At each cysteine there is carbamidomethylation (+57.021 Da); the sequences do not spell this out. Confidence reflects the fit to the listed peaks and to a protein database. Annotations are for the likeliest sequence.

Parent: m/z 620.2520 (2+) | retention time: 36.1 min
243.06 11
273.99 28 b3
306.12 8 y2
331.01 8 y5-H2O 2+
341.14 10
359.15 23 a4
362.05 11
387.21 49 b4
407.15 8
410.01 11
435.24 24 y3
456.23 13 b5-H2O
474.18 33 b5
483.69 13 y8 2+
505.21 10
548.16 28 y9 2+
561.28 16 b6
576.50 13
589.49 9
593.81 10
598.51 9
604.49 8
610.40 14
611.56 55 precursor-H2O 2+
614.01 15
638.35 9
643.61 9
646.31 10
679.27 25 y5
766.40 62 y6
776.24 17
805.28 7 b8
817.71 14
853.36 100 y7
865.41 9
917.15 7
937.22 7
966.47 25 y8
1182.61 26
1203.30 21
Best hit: SGEISSDEEMR (confidence 0.99)
Elemental formula: C47H78N14O23S | Monoisotopic mass: 1238.5085 Da | Mass error: -15.4 ppm | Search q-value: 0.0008 | Protein match: AMP binding domains-containing protein (dnm_037090, A0A975GNE0) | Protein positions: 496-506 | Organism: Desulfonema magnum | Observed mass: 1238.489 Da | Stretches of unproven order: S1-G2, D7-E8, M10-R11

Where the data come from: This one is from Desulfonema magnum str. Montpellier. Proteolysis: trypsin. Analysis was carried out on Bruker Daltonics amaZon series. Low-resolution MS/MS; allow 0.5 m/z on fragment masses.